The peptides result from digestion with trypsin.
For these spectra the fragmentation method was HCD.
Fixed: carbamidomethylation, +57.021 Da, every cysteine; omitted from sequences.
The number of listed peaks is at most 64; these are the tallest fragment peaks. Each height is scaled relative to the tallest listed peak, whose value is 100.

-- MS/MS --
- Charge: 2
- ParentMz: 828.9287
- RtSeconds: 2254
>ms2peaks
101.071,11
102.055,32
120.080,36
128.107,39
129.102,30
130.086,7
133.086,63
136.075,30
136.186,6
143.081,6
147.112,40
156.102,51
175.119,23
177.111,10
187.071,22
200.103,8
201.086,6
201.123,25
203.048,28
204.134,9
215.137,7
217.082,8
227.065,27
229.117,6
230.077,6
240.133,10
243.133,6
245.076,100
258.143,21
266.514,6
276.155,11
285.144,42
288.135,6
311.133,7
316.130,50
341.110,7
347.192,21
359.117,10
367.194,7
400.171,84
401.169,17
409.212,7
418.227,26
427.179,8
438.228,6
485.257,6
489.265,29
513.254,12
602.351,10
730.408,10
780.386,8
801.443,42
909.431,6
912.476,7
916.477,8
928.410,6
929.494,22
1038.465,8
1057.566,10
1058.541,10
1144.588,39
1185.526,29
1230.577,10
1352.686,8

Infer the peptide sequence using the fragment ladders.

The neutral mass of the precursor (m/z 828.9287, 2+) is 1655.843 Da.

For the y series, read from the C-terminus and start from water plus a proton (19.018):
y1 147.112: +128.094 = K
y2 276.155: +129.043 = E
y3 347.192: +71.037 = A
y4 418.227: +71.035 = A
y5 489.265: +71.038 = A
y6 602.351: +113.086 = L/I
y7 730.408: +128.057 = Q
y8 801.443: +71.035 = A
y9 929.494: +128.051 = Q
y10 1057.566: +128.072 = Q
y11 1144.588: +87.022 = S
Last y ion to MH+: 512.26 = a gap of unknown composition

The b ladder begins at 1.007 (a proton) and is read from the N-terminus:
b1 156.102: +155.095 = L/I with the terminal +42.01
b2 285.144: +129.042 = E
b3 400.171: +115.027 = D
b4 513.254: +113.083 = L/I

The matching sequence is [Acetyl]-IEDLSQQAQLAAAEK, which has a calculated mass of 1655.837 Da. These steps cannot tell L from I.

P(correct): 99%
Annotated peaks: 147.112 = y1; 276.155 = y2; 347.192 = y3; 418.227 = y4; 489.265 = y5; 602.351 = y6; 730.408 = y7; 801.443 = y8; 929.494 = y9; 1057.566 = y10; 1144.588 = y11; 156.102 = b1; 285.144 = b2; 400.171 = b3; 513.254 = b4; 129.102 = y1-H2O; 130.086 = y1-NH3; 258.143 = y2-H2O; 912.476 = y9-NH3; 909.431 = b8-H2O; 1038.465 = b9-NH3; 128.107 = a1; 485.257 = a4; 143.081 = internal AA; 200.103 = internal QA; 201.086 = internal AE; 201.123 = internal LS; 217.082 = internal ED-CO; 227.065 = internal ED-H2O; 229.117 = internal DL; 245.076 = internal ED; 101.071 = imm Q; 102.055 = imm E